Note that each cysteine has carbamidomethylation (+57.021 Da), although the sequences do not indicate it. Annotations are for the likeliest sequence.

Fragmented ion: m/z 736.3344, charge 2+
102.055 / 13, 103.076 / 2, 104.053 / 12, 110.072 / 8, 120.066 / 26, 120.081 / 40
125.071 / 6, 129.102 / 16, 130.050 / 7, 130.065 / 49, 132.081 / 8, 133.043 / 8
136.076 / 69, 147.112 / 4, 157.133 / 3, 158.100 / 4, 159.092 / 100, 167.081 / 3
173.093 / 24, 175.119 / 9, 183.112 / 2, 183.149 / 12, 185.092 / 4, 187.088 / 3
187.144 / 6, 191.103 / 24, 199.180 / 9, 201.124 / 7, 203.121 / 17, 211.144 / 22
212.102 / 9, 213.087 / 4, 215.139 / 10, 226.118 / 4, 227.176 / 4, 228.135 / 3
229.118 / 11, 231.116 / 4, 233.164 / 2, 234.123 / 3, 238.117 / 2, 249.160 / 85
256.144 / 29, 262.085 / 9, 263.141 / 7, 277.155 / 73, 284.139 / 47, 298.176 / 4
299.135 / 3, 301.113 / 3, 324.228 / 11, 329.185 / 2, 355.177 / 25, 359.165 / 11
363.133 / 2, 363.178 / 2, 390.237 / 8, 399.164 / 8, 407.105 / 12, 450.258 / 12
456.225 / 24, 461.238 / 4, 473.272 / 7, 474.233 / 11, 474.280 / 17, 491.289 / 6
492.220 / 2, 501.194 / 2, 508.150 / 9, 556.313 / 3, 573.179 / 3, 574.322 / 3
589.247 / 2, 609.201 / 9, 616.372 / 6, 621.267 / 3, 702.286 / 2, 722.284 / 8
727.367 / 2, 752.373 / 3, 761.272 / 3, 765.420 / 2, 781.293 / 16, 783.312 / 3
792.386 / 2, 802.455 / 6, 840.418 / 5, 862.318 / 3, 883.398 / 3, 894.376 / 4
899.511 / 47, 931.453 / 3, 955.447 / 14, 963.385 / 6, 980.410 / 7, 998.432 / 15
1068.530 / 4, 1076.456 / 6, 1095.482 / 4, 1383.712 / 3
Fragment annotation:
y1-H2O	102.06
imm(M)	104.05
y1	120.07
imm(C(cam))	133.04
imm(Y)	136.08
imm(W)	159.09
y2-H2O	173.09
DP-CO internal	185.09
IT-CO internal	187.14
y2	191.10
II-CO internal	199.18
DP internal	213.09
IT internal	215.14
II internal	227.18
a2	249.16
PW-CO internal	256.14
TC internal	262.09
b2	277.16
PW internal	284.14
PWA internal	355.18
y3-H2O	359.17
TTC internal	363.13
b3	390.24
DPW internal	399.16
CMD internal	407.11
y4-H2O	456.23
b4-H2O	473.27
y4	474.23
b4	491.29
TCMD internal	508.15
b5-H2O	574.32
y6-H2O	702.29
b6	752.37
y7-H2O	862.32
b7	883.40
y8-H2O	963.39
b8-H2O	980.41
b8	998.43
b9	1095.48
Call: YIITTCMDPWAT (confidence 0.99)
Modifications: only the fixed ones; Chemical formula: C66H98N14O20S2; Precursor mass error: +1.3 ppm; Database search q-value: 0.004; Taxon: Nematostella vectensis; Peptide ends: one end was not made by the enzyme

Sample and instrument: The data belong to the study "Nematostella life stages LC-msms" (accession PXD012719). The biological source of the sample is Nematostella vectensis. The protease used was trypsin. Instrument of acquisition: Q Exactive. Fragments with a clear isotope pattern were recalculated as singly charged ions.